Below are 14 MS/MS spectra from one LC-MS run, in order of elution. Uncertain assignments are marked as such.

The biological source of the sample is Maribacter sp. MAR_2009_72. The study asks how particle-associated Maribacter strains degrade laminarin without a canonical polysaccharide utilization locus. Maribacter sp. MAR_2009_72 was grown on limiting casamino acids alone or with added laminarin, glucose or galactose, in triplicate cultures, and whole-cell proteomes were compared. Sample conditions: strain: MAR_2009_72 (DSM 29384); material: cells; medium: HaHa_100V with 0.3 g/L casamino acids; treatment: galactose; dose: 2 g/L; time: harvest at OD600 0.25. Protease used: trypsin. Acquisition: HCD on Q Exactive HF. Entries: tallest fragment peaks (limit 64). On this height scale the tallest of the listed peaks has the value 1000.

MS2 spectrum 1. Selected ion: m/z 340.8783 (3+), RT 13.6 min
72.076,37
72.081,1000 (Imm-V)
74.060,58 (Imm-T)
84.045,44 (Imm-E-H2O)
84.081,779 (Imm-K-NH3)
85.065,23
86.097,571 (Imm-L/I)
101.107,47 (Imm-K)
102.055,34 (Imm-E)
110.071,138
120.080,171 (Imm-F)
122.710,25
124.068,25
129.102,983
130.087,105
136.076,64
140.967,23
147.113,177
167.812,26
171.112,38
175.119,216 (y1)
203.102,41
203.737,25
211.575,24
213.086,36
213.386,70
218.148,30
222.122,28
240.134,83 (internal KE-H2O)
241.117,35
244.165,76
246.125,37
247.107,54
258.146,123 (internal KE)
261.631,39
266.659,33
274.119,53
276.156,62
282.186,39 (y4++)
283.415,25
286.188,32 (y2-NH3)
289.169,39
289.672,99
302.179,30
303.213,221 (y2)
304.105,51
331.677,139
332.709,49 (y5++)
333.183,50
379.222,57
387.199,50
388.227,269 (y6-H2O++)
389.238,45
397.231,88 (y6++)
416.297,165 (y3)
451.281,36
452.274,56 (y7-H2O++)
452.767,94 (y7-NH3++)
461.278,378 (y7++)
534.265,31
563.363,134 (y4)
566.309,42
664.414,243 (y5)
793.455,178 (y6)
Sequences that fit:
#1 VKETFIKR (confidence 0.99)
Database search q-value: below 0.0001

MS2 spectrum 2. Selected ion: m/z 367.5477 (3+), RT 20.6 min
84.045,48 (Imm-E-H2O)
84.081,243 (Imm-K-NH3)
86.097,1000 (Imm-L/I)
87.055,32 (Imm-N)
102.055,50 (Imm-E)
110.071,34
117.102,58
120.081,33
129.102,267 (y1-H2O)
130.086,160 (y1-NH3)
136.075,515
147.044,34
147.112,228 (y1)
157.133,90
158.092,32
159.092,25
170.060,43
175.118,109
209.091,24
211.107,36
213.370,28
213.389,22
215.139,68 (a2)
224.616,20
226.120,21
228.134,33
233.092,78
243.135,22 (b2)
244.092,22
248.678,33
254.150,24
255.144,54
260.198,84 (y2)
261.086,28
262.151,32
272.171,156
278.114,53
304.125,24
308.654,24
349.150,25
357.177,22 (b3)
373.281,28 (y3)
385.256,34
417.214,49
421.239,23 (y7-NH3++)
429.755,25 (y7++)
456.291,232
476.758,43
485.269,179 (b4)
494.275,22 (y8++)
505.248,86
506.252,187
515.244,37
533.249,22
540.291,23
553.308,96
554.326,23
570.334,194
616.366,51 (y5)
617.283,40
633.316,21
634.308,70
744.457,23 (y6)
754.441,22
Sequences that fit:
#1 IENKNELLK (confidence 0.99)
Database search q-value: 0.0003

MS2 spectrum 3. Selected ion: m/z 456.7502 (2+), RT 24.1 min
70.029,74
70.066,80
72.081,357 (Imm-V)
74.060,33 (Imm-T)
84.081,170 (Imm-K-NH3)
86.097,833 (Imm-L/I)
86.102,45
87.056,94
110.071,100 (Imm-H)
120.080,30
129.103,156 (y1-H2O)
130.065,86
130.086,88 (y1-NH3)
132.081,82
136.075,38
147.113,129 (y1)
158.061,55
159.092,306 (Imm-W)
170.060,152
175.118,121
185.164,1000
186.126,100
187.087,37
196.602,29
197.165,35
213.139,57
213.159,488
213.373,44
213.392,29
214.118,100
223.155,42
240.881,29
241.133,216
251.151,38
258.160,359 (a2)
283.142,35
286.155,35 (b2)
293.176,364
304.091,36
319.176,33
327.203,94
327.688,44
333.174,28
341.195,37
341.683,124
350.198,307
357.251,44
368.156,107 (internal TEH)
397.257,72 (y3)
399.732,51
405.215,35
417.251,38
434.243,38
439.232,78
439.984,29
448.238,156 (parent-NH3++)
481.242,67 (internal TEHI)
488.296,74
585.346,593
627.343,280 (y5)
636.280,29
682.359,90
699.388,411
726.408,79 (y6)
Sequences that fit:
#1 WVTEHIK (confidence 0.90)
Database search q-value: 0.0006

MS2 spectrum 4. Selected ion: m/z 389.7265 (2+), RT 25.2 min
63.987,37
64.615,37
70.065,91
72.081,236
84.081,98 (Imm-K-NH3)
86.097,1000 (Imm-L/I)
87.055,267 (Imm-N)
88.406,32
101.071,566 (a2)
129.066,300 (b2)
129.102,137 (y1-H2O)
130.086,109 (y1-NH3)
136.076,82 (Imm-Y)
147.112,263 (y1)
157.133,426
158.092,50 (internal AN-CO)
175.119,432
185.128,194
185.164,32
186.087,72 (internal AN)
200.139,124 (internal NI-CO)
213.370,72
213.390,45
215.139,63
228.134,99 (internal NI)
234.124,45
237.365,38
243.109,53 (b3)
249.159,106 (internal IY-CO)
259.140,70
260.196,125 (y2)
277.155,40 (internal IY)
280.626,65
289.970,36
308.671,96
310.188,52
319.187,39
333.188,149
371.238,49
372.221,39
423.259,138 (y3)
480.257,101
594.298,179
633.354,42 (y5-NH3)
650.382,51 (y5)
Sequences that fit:
#1 GANIYIK (confidence 0.95)
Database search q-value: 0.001

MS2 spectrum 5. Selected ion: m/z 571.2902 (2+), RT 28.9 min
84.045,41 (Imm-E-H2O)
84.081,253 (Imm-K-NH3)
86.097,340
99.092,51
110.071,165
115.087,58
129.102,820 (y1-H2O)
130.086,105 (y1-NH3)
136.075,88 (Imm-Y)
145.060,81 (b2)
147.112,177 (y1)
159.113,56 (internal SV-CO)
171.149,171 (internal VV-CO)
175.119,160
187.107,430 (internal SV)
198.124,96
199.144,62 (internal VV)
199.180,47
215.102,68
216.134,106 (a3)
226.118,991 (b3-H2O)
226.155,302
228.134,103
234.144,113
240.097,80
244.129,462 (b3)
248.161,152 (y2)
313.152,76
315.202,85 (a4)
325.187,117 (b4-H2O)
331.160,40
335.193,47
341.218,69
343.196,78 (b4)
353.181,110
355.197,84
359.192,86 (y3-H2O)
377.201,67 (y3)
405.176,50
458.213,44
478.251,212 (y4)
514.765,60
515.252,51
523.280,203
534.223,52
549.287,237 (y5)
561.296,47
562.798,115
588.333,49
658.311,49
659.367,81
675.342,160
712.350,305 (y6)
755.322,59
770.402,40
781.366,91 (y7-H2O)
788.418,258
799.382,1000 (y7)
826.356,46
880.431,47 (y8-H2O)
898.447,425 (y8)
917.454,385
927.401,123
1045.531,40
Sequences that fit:
#1 GSVVSYATETK (confidence 0.99)
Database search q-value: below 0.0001

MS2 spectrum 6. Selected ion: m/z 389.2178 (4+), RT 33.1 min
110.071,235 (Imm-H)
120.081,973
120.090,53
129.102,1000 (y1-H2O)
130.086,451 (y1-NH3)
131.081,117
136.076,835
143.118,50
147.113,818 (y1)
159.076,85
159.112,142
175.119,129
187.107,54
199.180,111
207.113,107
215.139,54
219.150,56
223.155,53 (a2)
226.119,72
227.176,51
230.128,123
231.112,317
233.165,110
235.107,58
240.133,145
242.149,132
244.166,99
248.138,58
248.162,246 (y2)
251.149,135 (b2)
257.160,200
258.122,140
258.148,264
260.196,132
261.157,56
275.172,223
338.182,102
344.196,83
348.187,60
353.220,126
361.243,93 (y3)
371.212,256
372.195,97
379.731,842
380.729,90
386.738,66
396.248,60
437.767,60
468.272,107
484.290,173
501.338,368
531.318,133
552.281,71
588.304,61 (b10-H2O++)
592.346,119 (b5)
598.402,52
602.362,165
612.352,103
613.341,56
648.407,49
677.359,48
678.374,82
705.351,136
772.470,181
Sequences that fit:
#1 LHNKVNLMNELTK (confidence 0.90)
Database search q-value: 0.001

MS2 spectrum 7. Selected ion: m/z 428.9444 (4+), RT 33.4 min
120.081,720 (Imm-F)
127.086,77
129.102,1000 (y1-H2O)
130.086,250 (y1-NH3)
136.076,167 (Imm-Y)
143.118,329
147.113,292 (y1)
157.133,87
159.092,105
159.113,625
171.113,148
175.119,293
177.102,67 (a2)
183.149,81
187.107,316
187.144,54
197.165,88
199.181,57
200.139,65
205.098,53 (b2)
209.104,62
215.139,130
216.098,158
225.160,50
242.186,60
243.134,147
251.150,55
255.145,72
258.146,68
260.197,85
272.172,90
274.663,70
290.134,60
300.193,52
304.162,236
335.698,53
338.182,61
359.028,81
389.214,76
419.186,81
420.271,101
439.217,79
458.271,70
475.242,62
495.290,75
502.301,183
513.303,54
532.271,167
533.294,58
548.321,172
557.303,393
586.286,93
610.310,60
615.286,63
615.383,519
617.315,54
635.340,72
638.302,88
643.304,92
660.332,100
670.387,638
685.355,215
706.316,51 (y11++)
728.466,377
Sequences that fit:
#1 FGPNTDDHDYEFKK (confidence 0.60)

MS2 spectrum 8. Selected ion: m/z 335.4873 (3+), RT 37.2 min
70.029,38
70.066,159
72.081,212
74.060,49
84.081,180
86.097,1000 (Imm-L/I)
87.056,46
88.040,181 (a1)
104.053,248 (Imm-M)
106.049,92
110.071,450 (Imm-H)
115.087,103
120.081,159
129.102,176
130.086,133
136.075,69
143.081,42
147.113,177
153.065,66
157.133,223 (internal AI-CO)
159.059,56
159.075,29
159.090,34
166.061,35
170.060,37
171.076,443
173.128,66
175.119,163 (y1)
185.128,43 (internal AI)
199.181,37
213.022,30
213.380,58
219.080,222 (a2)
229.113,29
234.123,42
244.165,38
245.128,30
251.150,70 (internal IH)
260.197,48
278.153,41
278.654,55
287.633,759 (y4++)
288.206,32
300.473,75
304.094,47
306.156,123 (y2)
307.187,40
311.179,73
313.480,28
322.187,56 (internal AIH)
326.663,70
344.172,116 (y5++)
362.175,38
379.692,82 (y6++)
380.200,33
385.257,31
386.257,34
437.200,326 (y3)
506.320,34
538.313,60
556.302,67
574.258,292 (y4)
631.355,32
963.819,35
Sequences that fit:
#1 DMAIHMMR (confidence 0.99)
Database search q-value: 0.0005

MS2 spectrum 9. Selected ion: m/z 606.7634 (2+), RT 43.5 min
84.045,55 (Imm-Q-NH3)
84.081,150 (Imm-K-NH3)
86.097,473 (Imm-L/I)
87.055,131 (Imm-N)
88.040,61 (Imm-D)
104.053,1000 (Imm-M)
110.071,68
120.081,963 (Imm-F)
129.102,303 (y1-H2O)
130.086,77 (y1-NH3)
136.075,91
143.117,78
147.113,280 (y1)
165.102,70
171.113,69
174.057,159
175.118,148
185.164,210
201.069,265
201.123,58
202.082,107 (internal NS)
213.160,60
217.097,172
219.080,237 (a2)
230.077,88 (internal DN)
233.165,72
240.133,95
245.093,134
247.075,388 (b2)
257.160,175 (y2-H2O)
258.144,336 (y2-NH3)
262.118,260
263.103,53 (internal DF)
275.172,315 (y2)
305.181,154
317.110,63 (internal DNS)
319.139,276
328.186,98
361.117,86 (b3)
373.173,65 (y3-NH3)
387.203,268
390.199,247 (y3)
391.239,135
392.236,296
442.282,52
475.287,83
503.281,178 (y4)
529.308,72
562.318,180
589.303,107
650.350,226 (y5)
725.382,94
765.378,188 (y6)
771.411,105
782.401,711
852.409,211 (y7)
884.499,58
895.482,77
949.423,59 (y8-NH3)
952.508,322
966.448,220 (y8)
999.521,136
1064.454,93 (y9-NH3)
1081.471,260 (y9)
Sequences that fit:
#1 MDNSDFLDQK (confidence 0.99)
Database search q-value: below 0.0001

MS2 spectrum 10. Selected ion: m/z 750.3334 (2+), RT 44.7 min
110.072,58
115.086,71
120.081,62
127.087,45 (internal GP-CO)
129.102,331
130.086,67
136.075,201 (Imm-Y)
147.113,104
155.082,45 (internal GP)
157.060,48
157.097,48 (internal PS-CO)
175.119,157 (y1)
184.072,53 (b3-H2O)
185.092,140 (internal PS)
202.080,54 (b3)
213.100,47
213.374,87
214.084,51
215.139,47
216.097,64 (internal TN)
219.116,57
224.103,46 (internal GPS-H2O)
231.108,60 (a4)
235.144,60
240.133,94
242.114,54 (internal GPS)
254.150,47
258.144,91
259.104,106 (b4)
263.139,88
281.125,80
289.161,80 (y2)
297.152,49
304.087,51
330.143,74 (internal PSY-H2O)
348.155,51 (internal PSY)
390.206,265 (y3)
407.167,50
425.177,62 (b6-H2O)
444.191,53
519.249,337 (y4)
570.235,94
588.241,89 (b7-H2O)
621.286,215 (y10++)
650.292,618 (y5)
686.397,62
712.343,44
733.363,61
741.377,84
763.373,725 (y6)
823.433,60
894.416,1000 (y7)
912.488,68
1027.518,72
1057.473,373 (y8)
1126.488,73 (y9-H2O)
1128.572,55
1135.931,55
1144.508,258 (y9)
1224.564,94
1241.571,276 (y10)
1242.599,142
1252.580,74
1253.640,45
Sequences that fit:
#1 GSGGPSYMLMETNR (confidence 0.99)
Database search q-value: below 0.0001

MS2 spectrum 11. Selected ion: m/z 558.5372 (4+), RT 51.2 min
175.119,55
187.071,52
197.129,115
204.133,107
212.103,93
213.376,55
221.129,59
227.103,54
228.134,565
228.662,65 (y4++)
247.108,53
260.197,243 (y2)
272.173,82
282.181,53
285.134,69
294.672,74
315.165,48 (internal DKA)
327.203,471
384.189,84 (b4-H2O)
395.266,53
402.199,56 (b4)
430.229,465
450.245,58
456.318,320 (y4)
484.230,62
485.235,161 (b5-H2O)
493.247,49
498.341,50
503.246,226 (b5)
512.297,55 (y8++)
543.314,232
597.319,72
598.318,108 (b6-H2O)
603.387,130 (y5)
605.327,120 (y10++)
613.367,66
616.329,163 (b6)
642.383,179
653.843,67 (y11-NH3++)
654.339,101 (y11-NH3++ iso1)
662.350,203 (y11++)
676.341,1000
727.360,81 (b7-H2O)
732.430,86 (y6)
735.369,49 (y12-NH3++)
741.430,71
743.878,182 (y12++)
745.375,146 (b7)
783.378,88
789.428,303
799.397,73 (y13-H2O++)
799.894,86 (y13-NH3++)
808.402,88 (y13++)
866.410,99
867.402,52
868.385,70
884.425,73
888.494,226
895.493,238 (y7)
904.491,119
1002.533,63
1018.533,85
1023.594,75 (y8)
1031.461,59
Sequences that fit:
#1 SDKATLEYNGEKYEFPVIK (confidence 0.99)
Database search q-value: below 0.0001

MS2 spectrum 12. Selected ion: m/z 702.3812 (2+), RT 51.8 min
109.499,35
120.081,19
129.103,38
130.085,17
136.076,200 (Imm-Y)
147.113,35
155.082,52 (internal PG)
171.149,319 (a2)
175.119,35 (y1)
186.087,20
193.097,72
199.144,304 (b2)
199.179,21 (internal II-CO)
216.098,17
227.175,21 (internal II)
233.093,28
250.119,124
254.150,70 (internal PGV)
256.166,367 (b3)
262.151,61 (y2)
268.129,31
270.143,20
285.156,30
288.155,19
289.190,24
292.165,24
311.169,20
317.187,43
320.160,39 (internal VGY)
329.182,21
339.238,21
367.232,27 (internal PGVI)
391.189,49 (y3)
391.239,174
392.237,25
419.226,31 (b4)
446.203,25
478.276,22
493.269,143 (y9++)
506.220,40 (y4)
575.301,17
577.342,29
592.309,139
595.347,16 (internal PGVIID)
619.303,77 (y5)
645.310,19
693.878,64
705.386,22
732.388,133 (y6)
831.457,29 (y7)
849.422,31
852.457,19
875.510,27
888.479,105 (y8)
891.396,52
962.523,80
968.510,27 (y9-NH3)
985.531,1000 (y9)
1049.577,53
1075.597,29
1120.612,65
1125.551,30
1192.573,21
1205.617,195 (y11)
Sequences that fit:
#1 VVGYPGVIIDESR (confidence 0.99)
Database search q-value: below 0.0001
Probable second peptide in the scan: QGVASSGQIVFGVR (2+), giving b2 186.087, b3 285.156, y4 478.276, y5 577.342, y8 875.510, y10 1049.577, y11 1120.612

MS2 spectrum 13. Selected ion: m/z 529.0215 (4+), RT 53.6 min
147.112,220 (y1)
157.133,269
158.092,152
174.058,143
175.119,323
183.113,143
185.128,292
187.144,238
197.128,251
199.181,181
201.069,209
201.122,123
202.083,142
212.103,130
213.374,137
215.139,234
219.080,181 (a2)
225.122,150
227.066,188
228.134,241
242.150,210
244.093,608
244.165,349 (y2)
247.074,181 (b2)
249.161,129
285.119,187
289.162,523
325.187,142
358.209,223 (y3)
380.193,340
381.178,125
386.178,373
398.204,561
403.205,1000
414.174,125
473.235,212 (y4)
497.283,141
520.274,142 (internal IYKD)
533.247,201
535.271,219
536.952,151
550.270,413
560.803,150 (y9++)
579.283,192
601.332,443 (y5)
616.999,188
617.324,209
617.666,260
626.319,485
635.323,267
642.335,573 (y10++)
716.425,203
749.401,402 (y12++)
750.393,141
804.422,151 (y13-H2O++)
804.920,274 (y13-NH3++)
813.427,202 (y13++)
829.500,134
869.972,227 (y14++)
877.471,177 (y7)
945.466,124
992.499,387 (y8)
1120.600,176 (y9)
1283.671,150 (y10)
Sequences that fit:
#1 MDQLQTIYKDYIKDNPK (confidence 0.99)
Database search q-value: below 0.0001

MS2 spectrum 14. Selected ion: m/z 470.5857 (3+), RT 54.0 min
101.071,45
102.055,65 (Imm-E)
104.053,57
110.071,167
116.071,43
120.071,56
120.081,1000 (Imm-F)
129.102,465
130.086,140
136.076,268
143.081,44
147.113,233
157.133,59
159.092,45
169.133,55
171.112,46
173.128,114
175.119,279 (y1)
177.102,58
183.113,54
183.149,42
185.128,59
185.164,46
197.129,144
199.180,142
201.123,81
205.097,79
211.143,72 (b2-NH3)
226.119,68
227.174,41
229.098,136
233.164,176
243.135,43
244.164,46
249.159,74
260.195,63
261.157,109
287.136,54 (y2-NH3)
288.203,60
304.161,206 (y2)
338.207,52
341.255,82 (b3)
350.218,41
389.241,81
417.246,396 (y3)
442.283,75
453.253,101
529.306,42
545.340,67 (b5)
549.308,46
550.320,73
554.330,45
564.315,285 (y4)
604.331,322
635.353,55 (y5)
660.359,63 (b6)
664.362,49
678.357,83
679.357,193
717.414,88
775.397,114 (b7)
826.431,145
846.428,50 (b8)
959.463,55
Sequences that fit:
#1 KVIGFDDAFIER (confidence 0.99)
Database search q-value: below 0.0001